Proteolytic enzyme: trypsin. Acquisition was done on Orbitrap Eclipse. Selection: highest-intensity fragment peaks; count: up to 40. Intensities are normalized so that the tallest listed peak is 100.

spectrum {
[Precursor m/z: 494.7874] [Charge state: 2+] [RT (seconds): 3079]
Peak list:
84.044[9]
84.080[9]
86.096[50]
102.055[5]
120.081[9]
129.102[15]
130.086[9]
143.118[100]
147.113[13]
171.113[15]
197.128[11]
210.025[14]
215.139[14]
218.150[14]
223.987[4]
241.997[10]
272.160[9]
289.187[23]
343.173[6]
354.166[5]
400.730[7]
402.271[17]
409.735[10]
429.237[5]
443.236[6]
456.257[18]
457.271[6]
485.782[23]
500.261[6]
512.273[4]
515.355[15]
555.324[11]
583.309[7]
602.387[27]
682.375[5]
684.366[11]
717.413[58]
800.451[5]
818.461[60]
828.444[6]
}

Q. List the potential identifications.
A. GLTN[Deamidated]SLLAAK (99%)

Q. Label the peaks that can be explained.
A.
  143.118 a2
  818.461 y8
  717.413 y7
  86.096 imm. L/I
  602.387 y6
  485.782 precursor-H2O++
  289.187 y3
  402.271 y4
  129.102 y1-H2O
  171.113 b2
  515.355 y5
  215.139 internal LT
  218.150 y2
  147.113 y1
  197.128 internal LT-H2O
  409.735 y8++
  130.086 y1-NH3
  272.160 b3
  84.080 imm. K-NH3
  400.730 y8-H2O++
  457.271 y9-H2O++
  800.451 y8-H2O
  682.375 b7-H2O
  429.237 internal N[Deamidated]SLL

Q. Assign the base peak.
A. The peak at m/z 143.118 comes from a2, that is, the first 2 residues (GL), charge 1+, minus CO.

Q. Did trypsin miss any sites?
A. There are none.

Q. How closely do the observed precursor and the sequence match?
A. Theoretical m/z 494.7873; mass error +0.2 ppm.